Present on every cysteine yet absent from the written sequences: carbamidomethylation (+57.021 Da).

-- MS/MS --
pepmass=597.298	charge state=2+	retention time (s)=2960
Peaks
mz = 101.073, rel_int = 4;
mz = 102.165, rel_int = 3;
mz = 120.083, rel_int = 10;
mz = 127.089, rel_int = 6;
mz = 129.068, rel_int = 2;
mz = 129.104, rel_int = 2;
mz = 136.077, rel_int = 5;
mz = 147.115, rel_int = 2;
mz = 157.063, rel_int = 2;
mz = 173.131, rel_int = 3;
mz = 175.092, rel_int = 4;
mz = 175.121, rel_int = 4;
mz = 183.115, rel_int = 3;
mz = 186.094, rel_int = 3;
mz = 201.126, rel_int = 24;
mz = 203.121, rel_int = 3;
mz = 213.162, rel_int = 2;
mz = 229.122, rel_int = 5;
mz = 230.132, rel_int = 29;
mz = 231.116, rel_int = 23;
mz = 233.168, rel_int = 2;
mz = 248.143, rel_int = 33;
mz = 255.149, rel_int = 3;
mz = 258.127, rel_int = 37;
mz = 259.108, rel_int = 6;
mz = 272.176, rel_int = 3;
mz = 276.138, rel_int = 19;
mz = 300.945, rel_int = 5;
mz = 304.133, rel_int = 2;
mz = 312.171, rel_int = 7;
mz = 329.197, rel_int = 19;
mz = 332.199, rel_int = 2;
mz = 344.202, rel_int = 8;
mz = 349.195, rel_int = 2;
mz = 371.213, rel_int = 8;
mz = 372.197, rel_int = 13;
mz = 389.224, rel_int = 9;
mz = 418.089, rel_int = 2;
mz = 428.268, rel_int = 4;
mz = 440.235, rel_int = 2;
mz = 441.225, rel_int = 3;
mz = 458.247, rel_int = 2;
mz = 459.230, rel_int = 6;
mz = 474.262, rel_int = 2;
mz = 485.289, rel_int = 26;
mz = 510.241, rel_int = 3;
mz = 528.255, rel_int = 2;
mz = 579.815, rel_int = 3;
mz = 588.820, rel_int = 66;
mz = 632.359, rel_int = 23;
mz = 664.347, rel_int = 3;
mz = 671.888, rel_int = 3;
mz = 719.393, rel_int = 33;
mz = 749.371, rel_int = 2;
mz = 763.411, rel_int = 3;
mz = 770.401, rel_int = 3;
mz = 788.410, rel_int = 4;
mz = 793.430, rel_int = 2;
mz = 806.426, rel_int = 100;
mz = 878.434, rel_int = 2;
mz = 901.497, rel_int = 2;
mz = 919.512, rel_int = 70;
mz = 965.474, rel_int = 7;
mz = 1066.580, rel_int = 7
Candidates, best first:
#1 DLSDVDSIMAK (prob. 90%)
Mods: none
Formula: C49H84N12O20S
Explained intensity: 7%
Cleavages seen: 6 of 10
Measured neutral mass: 1192.581 Da
Residues whose order the peaks leave open: D1-L2, D6-I8, M9-A10
Peaks accounted for: 201.126 [a2] | 965.474 [y9] | 229.122 [b2] | 664.347 [y6] | 763.411 [y7] | 129.104 [y1-18] | 349.195 [y3] | 147.115 [y1] | 878.434 [y8]
Looks chimeric with: QFISSFGVGPR [z=2] - 175.121 [y1] | 272.176 [y2] | 276.138 [b2] | 329.197 [y3] | 389.224 [b3] | 428.268 [y4] | 485.289 [y5] | 632.359 [y6] | 719.393 [y7] | 806.426 [y8] | 919.512 [y9] | 1066.580 [y10]

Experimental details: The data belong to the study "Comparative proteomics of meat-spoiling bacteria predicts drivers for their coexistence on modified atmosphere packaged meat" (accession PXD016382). The digesting enzyme was trypsin. Tandem mass spectra were obtained on Q Exactive HF-X by means of HCD fragmentation.